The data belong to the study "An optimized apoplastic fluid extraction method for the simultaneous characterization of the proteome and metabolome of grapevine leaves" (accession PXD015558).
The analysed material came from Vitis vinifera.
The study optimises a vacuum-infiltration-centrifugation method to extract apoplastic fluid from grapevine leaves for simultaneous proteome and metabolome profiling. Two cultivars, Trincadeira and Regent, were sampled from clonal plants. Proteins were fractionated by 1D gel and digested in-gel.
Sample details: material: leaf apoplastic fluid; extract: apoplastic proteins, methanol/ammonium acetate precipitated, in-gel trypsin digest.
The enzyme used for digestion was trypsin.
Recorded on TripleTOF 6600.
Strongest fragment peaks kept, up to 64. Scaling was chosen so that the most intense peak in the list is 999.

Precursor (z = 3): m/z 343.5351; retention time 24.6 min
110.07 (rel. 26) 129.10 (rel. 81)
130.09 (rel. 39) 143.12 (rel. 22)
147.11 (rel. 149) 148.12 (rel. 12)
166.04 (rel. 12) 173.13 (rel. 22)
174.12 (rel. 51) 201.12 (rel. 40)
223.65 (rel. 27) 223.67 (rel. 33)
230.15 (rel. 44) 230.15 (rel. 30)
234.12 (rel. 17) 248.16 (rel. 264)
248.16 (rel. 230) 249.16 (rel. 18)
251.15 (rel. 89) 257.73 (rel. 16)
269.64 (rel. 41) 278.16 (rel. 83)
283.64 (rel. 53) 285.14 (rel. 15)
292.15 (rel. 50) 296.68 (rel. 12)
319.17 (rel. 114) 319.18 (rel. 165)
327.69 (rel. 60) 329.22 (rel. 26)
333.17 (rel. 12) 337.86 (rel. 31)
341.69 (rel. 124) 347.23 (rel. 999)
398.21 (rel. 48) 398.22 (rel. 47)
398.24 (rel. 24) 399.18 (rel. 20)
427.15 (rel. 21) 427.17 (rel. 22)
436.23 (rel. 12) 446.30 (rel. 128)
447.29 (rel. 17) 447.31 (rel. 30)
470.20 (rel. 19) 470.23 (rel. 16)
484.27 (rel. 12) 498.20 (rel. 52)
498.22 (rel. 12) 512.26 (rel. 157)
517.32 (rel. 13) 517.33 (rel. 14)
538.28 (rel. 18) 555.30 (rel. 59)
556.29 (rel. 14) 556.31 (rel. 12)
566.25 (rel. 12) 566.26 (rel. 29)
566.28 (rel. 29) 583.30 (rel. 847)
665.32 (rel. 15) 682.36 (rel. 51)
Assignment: LHFNAVVTK
Probability correct: 0.99
Molecular formula: C48H77N13O12 | Mass error: +1.9 ppm | Matched intensity: 74% | Bonds covered: 7 of 8 | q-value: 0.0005 | Order taken from the database: L1-H2
Ions assigned: imm H = 110.07, y1-H2O = 129.10, y1-NH3 = 130.09, y1 = 147.11, y1 13C = 148.12, int(VT-CO) = 173.13, y3 2+ = 174.12, int(VT) = 201.12, y4 2+ = 223.65, y2-H2O = 230.15, y2 = 248.16, b2 = 251.15, b5-NH3 2+ = 283.64, int(HF) = 285.14, b5 2+ = 292.15, y3-H2O = 329.22, b6-NH3 2+ = 333.17, precursor-NH3 3+ = 337.86, b6 2+ = 341.69, y3 = 347.23, b3 = 398.22, int(HFN) = 399.18, y4 = 446.30, y4 13C = 447.29, a4 = 484.27, b4 = 512.26, y5 = 517.33, a5 = 555.30, b5-NH3 = 566.28, b5 = 583.30, b6 = 682.36